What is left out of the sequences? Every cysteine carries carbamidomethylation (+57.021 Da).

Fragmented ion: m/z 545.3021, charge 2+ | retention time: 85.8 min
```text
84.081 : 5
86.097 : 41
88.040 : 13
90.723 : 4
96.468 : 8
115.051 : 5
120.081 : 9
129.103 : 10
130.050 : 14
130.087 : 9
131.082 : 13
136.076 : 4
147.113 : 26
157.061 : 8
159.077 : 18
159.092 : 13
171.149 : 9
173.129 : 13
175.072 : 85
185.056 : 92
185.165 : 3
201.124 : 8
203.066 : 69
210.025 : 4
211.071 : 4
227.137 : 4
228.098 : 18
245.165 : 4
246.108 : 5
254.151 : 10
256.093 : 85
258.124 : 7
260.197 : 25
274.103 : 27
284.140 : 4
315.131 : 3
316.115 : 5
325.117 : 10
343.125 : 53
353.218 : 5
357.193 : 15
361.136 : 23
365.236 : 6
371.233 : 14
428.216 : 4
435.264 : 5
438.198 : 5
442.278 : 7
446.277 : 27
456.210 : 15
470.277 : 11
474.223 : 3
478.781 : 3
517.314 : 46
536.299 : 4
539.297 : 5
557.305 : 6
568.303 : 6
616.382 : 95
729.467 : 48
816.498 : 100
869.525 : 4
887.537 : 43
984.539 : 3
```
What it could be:
  DSASIVAWLK	secure
Modified residues: none; Elemental formula: C50H80N12O15; Precursor error: +2.8 ppm; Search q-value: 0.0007; Source protein: Protein disulfide-isomerase (WBGene00277819, A0A454Y1F8); Taxon: Pristionchus pacificus; Residues the ladder does not order: D1-S2
Ion assignments: 84.081 -> immonium K-NH3, 86.097 -> immonium L/I, 88.040 -> a1, 129.103 -> y1-H2O, 130.087 -> y1-NH3, 131.082 -> internal SA-CO, 147.113 -> y1, 159.077 -> internal SA, 159.092 -> immonium W, 173.129 -> internal SI-CO, 175.072 -> a2, 185.056 -> b2-H2O, 201.124 -> internal SI, 203.066 -> b2, 246.108 -> a3, 256.093 -> b3-H2O, 258.124 -> internal AW, 260.197 -> y2, 274.103 -> b3, 343.125 -> b4-H2O, 357.193 -> internal VAW, 361.136 -> b4, 365.236 -> y6²⁺, 371.233 -> internal ASIV, 435.264 -> y8-H2O²⁺, 446.277 -> y3, 456.210 -> b5-H2O, 470.277 -> internal IVAW, 474.223 -> b5, 478.781 -> y9-H2O²⁺, 517.314 -> y4, 536.299 -> prec-H2O²⁺, 616.382 -> y5, 729.467 -> y6, 816.498 -> y7, 869.525 -> y8-H2O, 887.537 -> y8

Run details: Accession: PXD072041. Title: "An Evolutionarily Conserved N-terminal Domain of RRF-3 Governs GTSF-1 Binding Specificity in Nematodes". The study covers Caenorhabditis briggsae and Pristionchus pacificus. Experimental condition: material: whole animals (gravid adults); genotype: wild type; treatment: IgG control (rabbit IgG); time: adult; extract: immunoprecipitation. Proteins were subjected to digestion with trypsin. Fragmentation: HCD; instrument: Q Exactive Plus.